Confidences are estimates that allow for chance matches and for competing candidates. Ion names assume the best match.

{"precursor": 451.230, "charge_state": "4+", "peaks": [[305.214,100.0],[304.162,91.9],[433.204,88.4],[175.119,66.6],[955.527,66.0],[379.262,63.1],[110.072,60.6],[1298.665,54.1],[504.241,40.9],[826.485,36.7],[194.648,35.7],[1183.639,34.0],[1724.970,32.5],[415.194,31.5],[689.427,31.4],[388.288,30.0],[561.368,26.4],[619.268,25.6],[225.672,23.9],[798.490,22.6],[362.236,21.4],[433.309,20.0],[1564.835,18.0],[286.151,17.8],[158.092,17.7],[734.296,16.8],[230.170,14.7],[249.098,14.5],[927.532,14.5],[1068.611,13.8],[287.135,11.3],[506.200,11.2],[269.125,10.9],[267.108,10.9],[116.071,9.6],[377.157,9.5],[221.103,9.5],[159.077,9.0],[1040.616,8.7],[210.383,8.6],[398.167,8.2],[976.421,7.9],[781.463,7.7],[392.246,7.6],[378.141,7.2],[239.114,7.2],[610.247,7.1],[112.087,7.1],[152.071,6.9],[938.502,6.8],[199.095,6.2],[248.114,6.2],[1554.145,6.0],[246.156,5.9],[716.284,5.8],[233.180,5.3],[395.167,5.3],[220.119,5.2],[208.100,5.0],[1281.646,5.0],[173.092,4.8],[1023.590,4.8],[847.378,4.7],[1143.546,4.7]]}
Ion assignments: {"110.072": "H immonium", "112.087": "R-NH3 immonium", "158.092": "y1-NH3", "175.119": "y1", "208.100": "y3-H2O++", "239.114": "internal-HE-CO", "249.098": "internal-HE-H2O", "267.108": "internal-HE", "286.151": "y2-H2O", "287.135": "y2-NH3", "304.162": "y2", "305.214": "tag ion", "377.157": "internal-QHE-H2O", "395.167": "internal-QHE", "415.194": "y3-H2O", "433.204": "y3", "504.241": "y4", "561.368": "b2", "619.268": "y5", "689.427": "b3", "716.284": "y6-H2O", "734.296": "y6", "798.490": "a4", "826.485": "b4", "847.378": "y7", "927.532": "a5", "938.502": "b5-NH3", "955.527": "b5", "976.421": "y8", "1040.616": "a6", "1068.611": "b6", "1183.639": "b7", "1281.646": "b8-NH3", "1298.665": "b8"}
Candidate peptides:
1. K[+304.2071]QQHELDDAEER (85%)
2. [+304.2071]-KQQHELDDAEER (15%)
Localization is not certain.
Mods: a TMTpro tag on K1
Chemical formula: C68[13C]7H121N21[15N]2O28
Calculated mass: 1800.8927 Da
Cleavages seen: 10 of 11
Precursor neutral mass: 1800.891 Da

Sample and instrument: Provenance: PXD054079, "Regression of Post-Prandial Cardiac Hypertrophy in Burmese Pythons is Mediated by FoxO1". Source organism: Python bivittatus. Protease for the digest: trypsin. Measurements were performed with Q Exactive HF-X as the instrument. Charge deconvolution was applied to those fragments whose charge was readable.